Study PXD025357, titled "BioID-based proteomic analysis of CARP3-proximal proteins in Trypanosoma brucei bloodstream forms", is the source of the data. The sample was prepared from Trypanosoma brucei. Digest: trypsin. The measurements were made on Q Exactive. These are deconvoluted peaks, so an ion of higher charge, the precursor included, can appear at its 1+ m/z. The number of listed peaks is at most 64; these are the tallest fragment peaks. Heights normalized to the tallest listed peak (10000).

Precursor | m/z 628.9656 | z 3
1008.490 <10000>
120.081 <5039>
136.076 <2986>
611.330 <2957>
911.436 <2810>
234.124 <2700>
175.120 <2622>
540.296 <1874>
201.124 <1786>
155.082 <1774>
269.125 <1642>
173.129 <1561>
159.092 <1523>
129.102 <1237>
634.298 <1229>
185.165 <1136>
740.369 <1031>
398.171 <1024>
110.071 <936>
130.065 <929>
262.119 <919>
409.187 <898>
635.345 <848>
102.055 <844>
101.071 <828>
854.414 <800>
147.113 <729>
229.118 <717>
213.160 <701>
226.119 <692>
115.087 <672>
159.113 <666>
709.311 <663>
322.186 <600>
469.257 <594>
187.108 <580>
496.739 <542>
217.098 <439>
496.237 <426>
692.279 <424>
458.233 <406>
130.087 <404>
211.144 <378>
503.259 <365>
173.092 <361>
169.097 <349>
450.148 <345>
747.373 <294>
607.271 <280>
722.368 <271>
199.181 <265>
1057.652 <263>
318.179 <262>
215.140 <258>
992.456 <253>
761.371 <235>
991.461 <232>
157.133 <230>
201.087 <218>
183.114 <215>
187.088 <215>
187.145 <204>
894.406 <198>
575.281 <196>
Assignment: NFFGWGPAPGNEAAFFR, 99%
Mods: none | Mass error: +0.3 ppm | Cleavages seen: 12 of 16 | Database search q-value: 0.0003 | Species: Trypanosoma brucei | Neutral mass: 1883.875 Da
Annotation:
1008.490 <10000> "y9"
120.081 <5039> "immonium F"
136.076 <2986> "?"
611.330 <2957> "y5"
911.436 <2810> "y8"
234.124 <2700> "a2"
175.120 <2622> "y1"
540.296 <1874> "y4"
201.124 <1786> "?"
155.082 <1774> "int. GP"
269.125 <1642> "int. PGN"
173.129 <1561> "?"
159.092 <1523> "immonium W"
129.102 <1237> "?"
634.298 <1229> "?"
185.165 <1136> "?"
740.369 <1031> "y6"
398.171 <1024> "?"
110.071 <936> "?"
130.065 <929> "?"
262.119 <919> "b2"
409.187 <898> "b3"
635.345 <848> "?"
102.055 <844> "immonium E"
101.071 <828> "?"
854.414 <800> "y7"
147.113 <729> "?"
229.118 <717> "?"
213.160 <701> "?"
226.119 <692> "int. GPA"
115.087 <672> "?"
159.113 <666> "?"
709.311 <663> "b6"
322.186 <600> "y2"
469.257 <594> "y3"
187.108 <580> "?"
496.739 <542> "?"
217.098 <439> "?"
496.237 <426> "y9-NH3^2+"
692.279 <424> "b6-NH3"
458.233 <406> "?"
130.087 <404> "?"
211.144 <378> "?"
503.259 <365> "?"
173.092 <361> "int. EA-CO"
169.097 <349> "int. PA"
450.148 <345> "?"
747.373 <294> "?"
607.271 <280> "?"
722.368 <271> "y6-H2O"
199.181 <265> "?"
1057.652 <263> "?"
318.179 <262> "?"
215.140 <258> "?"
992.456 <253> "y9-NH3 isotope"
761.371 <235> "?"
991.461 <232> "y9-NH3"
157.133 <230> "?"
201.087 <218> "int. EA"
183.114 <215> "?"
187.088 <215> "?"
187.145 <204> "?"
894.406 <198> "y8-NH3"
575.281 <196> "?"